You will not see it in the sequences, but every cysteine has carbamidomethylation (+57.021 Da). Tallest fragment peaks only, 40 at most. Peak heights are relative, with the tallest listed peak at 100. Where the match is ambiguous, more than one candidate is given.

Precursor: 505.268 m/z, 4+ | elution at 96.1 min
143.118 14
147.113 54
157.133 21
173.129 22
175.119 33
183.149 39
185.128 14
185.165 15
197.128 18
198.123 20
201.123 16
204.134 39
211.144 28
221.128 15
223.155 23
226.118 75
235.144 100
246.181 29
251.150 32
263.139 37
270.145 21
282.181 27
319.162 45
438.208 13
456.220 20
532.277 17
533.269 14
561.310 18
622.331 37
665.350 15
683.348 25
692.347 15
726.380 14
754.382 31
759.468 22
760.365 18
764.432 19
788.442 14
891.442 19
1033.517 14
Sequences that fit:
* YVSSLPQPLAAHAGAVHN(+0.98)GK, confident, 99%
Mods: deamidation on N18
Matched intensity: 70%
Order not fixed by the main ion series: Y1-V2, S3-Q7, P8-L9, G14-V16
Labelled peaks: 147.11 [y1] | 204.13 [y2] | 319.16 [y3] | 456.22 [y4] | 683.35 [y7] | 754.38 [y8] | 891.44 [y9] | 1033.52 [y11] | 622.33 [y13++] | 263.14 [b2] | 438.21 [y4-H2O] | 726.38 [y15-NH3++] | 532.28 [b5-H2O] | 235.14 [a2] | 157.13 [internal LA-CO] | 173.13 [internal SL-CO] | 183.15 [internal LP-CO] | 185.13 [internal LA] | 198.12 [internal PQ-CO] | 201.12 [internal SL] | 211.14 [internal LP] | 226.12 [internal PQ] | 282.18 [internal PLA] | 561.31 [internal PLAAHA]

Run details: The sample was obtained from Homo sapiens. The sample: material: cell line; strain: OVSAHO. The sample was digested using trypsin. Fragmentation | HCD.